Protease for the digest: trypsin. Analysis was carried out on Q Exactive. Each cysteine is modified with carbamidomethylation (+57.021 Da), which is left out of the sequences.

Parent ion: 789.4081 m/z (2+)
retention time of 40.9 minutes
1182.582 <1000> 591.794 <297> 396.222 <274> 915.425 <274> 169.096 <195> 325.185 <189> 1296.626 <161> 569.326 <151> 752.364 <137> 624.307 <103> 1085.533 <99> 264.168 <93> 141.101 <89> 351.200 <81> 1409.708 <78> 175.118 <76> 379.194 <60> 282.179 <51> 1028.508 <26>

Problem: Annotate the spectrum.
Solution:
1182.582 → y11
591.794 → y11^2
396.222 → b4
915.425 → y8
169.096 → b2
325.185 → internal-PLN
1296.626 → y12
752.364 → y7
624.307 → y6
1085.533 → y10
264.168 → b3-H2O
141.101 → a2
1409.708 → y13
175.118 → y1
379.194 → b4-NH3
282.179 → b3
1028.508 → y9

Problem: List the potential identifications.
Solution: APLNPGLYQGAYSAR (99%)

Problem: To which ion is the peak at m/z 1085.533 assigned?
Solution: mz=1085.533; ion=y10; description=the last 10 residues (GLYQGAYSAR), charge 1+

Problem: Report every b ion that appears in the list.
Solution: b2, b3 and b4.

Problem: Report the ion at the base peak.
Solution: That peak, m/z 1182.582, is y11: the last 11 residues (PGLYQGAYSAR), charge 1+.

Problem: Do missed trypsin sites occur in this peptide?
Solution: No.